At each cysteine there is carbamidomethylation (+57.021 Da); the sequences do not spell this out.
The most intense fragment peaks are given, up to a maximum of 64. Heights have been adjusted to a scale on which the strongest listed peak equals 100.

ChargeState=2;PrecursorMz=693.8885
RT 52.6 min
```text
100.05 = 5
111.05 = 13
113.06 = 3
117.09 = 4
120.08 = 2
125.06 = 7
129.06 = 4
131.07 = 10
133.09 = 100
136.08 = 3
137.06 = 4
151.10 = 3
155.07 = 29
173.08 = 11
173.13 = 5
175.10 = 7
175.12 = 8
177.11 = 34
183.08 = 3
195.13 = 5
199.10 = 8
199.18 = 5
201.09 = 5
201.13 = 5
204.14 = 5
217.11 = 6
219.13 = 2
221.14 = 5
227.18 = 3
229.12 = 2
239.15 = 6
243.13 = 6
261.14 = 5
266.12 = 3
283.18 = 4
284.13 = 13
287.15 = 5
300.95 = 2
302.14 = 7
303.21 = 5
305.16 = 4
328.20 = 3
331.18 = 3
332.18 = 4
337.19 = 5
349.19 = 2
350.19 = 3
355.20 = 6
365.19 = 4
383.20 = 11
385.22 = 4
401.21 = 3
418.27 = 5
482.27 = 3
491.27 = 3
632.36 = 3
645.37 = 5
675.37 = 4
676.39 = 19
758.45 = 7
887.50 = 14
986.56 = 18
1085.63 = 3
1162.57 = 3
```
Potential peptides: unidentified

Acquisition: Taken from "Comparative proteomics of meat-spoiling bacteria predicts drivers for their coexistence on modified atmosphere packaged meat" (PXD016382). Digested with trypsin. Data were collected with HCD fragmentation on Q Exactive HF-X.